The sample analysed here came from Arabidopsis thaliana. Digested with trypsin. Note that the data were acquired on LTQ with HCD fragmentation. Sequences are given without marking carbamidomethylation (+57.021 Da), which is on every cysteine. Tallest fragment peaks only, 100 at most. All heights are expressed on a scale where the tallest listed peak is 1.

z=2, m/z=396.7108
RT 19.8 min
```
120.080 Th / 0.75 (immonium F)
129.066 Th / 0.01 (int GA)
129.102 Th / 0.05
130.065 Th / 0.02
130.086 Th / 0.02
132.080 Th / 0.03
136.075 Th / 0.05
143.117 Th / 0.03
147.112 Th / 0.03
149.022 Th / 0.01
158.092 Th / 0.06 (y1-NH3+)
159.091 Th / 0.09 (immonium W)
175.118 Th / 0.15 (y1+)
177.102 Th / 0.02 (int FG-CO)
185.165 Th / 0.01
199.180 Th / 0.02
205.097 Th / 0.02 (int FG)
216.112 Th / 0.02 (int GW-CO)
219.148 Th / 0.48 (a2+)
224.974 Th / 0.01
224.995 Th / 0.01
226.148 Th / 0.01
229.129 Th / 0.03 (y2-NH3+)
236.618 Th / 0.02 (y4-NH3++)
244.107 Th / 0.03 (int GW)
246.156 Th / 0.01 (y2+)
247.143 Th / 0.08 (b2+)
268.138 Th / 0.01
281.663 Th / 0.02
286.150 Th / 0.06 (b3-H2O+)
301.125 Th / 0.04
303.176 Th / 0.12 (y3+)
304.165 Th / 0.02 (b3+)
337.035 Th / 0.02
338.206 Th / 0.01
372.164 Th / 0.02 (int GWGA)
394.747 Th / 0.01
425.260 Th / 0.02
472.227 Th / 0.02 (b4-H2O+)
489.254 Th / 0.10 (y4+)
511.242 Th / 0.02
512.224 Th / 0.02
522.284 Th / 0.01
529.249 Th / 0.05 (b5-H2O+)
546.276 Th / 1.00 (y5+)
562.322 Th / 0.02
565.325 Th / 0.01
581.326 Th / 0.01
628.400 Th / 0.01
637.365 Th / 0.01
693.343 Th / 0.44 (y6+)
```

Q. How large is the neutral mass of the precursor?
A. The neutral mass is 791.407 Da, from (m/z − 1.00728) × 2.

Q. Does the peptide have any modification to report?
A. No modifications to list.

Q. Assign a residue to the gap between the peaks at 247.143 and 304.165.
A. The residue mass of glycine (G) is 57.021, which matches the gap of 57.022.

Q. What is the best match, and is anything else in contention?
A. VFGWGAR
Confidence: 99%

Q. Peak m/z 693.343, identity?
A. The signal at m/z 693.343 corresponds to y6+, namely the last 6 residues (FGWGAR), charge 1+.